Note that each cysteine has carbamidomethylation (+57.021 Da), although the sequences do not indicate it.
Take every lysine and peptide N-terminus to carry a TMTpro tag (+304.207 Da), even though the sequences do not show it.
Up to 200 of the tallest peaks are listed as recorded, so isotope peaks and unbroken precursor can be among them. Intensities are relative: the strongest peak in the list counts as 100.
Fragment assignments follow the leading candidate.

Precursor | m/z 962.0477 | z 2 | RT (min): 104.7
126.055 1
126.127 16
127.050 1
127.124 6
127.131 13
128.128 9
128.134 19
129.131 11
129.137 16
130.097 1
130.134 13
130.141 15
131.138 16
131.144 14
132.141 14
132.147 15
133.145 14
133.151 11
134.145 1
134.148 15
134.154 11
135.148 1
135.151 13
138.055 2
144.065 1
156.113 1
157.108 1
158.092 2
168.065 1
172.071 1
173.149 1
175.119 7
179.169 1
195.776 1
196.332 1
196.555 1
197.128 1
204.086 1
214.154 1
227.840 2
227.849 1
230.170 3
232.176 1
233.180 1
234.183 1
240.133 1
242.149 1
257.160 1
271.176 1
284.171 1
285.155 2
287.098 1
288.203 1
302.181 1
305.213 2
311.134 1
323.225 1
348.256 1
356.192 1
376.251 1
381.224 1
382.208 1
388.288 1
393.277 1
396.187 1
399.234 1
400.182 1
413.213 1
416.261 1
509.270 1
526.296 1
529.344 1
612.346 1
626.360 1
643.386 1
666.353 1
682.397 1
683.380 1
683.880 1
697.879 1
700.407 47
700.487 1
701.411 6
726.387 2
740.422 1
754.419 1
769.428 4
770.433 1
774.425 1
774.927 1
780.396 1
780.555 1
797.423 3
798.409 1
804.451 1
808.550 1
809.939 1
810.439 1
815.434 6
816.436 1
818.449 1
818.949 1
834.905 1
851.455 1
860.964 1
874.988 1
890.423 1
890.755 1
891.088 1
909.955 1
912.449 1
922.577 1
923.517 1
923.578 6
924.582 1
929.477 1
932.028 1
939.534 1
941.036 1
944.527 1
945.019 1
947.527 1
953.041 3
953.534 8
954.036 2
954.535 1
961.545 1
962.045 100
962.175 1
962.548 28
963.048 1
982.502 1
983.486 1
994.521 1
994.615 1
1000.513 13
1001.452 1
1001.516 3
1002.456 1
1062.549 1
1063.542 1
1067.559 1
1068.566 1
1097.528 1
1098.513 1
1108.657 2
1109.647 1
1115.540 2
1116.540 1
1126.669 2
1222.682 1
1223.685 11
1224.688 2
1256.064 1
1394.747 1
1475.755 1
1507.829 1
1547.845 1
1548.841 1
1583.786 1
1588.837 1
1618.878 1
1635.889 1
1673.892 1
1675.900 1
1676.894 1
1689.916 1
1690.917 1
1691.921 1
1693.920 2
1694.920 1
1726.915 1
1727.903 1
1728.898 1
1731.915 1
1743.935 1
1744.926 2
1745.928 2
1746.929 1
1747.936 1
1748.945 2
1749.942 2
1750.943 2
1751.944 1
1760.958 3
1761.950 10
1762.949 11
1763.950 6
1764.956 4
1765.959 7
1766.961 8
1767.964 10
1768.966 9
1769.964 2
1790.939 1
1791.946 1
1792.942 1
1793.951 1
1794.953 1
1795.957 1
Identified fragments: [(175.119, "y1"), (288.203, "y2"), (416.261, "y3"), (529.344, "y4"), (643.386, "y5"), (700.407, "y6"), (815.434, "y7"), (929.477, "y8"), (1000.513, "y9"), (1115.540, "y10"), (1547.845, "y11"), (774.425, "y11++"), (376.251, "b1"), (808.550, "b2"), (923.578, "b3"), (994.615, "b4"), (1108.657, "b5"), (1223.685, "b6"), (612.346, "b6++"), (1394.747, "b8"), (697.879, "b8++"), (1507.829, "b9"), (754.419, "b9++"), (1635.889, "b10"), (818.449, "b10++"), (874.988, "b11++"), (157.108, "y1-H2O"), (158.092, "y1-NH3"), (271.176, "y2-NH3"), (399.234, "y3-NH3"), (626.360, "y5-NH3"), (683.380, "y6-NH3"), (798.409, "y7-NH3"), (912.449, "y8-NH3"), (983.486, "y9-NH3"), (1097.528, "y10-H2O"), (1098.513, "y10-NH3"), (809.939, "b10-NH3++"), (348.256, "a1"), (780.555, "a2"), (953.041, "precursor-H2O++"), (953.534, "precursor-NH3++"), (962.045, "precursor++"), (172.071, "int GN"), (214.154, "int LQ-CO"), (242.149, "int LQ"), (285.155, "int GNL"), (287.098, "int NN(deam)G"), (356.192, "int NLQ"), (400.182, "int N(deam)GNL"), (413.213, "int GNLQ"), (305.213, "tag ion"), (126.127, "reporter"), (127.124, "reporter"), (127.131, "reporter"), (128.128, "reporter"), (128.134, "reporter"), (129.131, "reporter"), (129.137, "reporter"), (130.134, "reporter"), (130.141, "reporter"), (131.138, "reporter"), (131.144, "reporter"), (132.141, "reporter"), (132.147, "reporter"), (133.145, "reporter"), (133.151, "reporter"), (134.145, "reporter"), (134.148, "reporter"), (134.154, "reporter"), (135.148, "reporter"), (135.151, "reporter"), (701.411, "y6 isotope"), (774.927, "y11++ isotope"), (810.439, "b10-NH3++ isotope"), (816.436, "y7 isotope"), (818.949, "b10++ isotope"), (924.582, "b3 isotope"), (954.036, "precursor-NH3++ isotope"), (954.535, "precursor-NH3++ 2nd isotope"), (962.548, "precursor++ isotope"), (963.048, "precursor++ 2nd isotope"), (1001.516, "y9 isotope"), (1116.540, "y10 isotope"), (1224.688, "b6 isotope"), (1548.841, "y11 isotope")]
ID: AKDANN(deam)GNLQLR - 99%
Modified residues: deamidation on N6; Formula: C69[13C]14H141N21[15N]4O26; Calculated monoisotopic mass: 1922.0831 Da; Bond coverage: 11 of 11; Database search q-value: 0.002; Protein match: Lupus La protein (SSB, P05455); Protein positions: 286-297

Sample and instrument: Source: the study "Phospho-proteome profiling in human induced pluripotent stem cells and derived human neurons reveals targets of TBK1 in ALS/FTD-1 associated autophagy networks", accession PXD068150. The specimen is from Homo sapiens. The sample: method: TMTpro 18-plex, Orbitrap HCD MS2. Peptides were generated by digestion with trypsin. The experiment used HCD for fragmentation.